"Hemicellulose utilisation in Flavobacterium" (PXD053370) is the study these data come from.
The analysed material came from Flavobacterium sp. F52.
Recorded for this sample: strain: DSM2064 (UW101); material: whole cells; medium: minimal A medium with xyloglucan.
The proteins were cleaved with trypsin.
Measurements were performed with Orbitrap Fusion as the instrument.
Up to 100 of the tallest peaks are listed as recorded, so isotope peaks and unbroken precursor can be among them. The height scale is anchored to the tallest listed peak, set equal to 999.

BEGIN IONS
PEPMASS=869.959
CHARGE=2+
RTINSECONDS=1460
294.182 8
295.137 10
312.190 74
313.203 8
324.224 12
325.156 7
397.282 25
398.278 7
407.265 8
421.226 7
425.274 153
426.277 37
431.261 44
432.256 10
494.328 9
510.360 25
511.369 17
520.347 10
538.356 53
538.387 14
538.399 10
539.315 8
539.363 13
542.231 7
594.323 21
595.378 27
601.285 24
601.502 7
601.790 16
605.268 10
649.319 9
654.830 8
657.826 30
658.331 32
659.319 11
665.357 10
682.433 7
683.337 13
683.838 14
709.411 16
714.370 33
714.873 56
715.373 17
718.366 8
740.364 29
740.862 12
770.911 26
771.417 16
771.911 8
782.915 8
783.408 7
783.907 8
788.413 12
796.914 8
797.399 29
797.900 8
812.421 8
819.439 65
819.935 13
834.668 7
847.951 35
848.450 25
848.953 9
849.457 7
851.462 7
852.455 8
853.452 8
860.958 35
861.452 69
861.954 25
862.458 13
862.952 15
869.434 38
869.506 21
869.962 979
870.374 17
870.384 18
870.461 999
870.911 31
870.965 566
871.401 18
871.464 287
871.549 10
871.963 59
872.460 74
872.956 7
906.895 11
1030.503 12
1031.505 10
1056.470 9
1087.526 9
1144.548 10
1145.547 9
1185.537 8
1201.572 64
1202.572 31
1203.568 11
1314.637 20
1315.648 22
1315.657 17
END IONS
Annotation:
ion	m/z
y4	431.261
y5	594.323
y6	665.357
y9	1030.503
y10	1087.526
y11	1144.548
y12	1201.572
y12++	601.285
y13	1314.637
y13++	657.826
y14++	714.370
y15++	770.911
y16++	819.439
b3	312.190
b4	425.274
b5	538.356
b6	595.378
b8	709.411
b13++	654.830
b14++	683.337
b15++	740.364
b16++	796.914
y13-NH3++	649.319
b3-H2O	294.182
b4-H2O	407.265
b5-H2O	520.347
a4	397.282
a5	510.360
precursor-H2O++	860.958
precursor-NH3++	861.452
precursor++	869.962
internal-PII	324.224
internal-PIIIG	494.328
b4 isotope	426.277
y12++ isotope	601.790
y13++ isotope	658.331
b14++ isotope	683.838
y14++ isotope	714.873
y14++ 2nd isotope	715.373
b15++ isotope	740.862
y15++ isotope	771.417
y16++ isotope	819.935
precursor-NH3++ isotope	861.954
precursor-NH3++ 2nd isotope	862.458
precursor-NH3++ 3rd isotope	862.952
precursor++ isotope	870.461
precursor++ 2nd isotope	870.965
precursor++ 3rd isotope	871.464
y9 isotope	1031.505
y11 isotope	1145.547
y12 isotope	1202.572
y12 2nd isotope	1203.568
y13 isotope	1315.648
Best match: TPIIIGGGHNNAYGNIK
P(correct): 0.99
Modified residues: none
Calculated mass: 1737.9162 Da
Share of listed intensity explained: 86%
Backbone bonds with an ion: 14 of 16
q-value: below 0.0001
Measured neutral mass: 1737.903 Da
Order not fixed by the main ion series: H9-N11